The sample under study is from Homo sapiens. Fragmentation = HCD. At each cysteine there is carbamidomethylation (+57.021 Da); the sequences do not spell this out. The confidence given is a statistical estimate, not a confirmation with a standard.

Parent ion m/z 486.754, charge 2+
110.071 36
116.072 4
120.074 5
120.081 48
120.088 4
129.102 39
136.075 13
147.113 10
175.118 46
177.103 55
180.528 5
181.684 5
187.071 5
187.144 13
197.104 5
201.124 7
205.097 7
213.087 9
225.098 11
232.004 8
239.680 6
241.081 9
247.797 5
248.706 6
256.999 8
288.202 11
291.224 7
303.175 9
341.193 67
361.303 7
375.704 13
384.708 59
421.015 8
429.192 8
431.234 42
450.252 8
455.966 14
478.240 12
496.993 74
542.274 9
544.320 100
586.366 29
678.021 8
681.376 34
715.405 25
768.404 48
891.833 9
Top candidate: GFSHLQQR, probability 99%
Monoisotopic mass: 971.4937 Da
Intensity explained: 63%
From protein: Fanconi anemia group D2 protein (FANCD2, Q9BXW9)
Precursor neutral mass: 971.493 Da
Assigned peaks:
imm H: 110.071
imm F: 120.081
y1: 175.118
a2: 177.103
int(SH-CO): 197.104
b2: 205.097
int(SH): 225.098
y2: 303.175
y5(2+): 341.193
y6-H2O(2+): 375.704
y6(2+): 384.708
b4: 429.192
y3: 431.234
p-NH3(2+): 478.240
b5: 542.274
y4: 544.320
y5: 681.376
y6: 768.404